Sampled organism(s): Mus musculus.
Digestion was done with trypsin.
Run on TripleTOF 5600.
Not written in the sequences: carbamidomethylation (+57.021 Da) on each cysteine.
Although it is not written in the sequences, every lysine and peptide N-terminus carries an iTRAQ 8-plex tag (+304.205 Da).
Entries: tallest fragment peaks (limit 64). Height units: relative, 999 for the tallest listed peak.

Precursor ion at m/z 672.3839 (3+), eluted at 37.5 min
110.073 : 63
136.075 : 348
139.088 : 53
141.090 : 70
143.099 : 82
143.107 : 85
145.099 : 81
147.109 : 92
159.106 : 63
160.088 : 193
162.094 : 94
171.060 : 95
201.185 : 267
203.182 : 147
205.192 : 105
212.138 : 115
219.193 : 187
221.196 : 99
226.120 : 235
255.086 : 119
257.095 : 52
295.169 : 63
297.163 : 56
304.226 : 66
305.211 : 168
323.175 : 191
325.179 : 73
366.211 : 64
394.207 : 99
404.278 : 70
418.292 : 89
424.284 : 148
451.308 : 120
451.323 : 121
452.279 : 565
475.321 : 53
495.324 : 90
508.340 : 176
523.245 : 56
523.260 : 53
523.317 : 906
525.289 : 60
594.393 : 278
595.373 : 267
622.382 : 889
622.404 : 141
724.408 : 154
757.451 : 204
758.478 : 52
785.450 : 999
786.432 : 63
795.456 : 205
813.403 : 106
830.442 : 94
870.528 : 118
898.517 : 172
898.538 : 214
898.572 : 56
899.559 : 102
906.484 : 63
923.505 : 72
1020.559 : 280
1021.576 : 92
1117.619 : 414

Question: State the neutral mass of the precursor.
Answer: Mass (neutral) 2014.130 Da, computed as (m/z − 1.00728) × 3.

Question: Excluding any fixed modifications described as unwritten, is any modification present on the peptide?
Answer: No, none.

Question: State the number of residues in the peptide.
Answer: Length: 13 residues.

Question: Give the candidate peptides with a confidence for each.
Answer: FAVYLPPQAESGK
Reliability: secure
Other possibilities: none found

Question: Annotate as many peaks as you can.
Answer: [(451.323, "y1"), (508.340, "y2"), (595.373, "y3"), (724.408, "y4"), (795.456, "y5"), (923.505, "y6"), (1020.559, "y7"), (1117.619, "y8"), (452.279, "b1"), (523.317, "b2"), (622.382, "b3"), (785.450, "b4"), (898.538, "b5"), (906.484, "y6-NH3"), (424.284, "a1"), (495.324, "a2"), (594.393, "a3"), (757.451, "a4"), (226.120, "int(PQ)"), (394.207, "int(PPQA)"), (136.075, "Y immonium"), (305.211, "intact tag")]

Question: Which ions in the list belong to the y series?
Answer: y1, y2, y3, y4, y5, y6, y7 and y8.

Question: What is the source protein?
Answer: S-formylglutathione hydrolase (Esd, Q9R0P3), residues 32 to 44.

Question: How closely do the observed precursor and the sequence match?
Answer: Calc. m/z 672.3856, error -2.5 ppm.

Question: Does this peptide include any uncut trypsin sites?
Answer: No, none.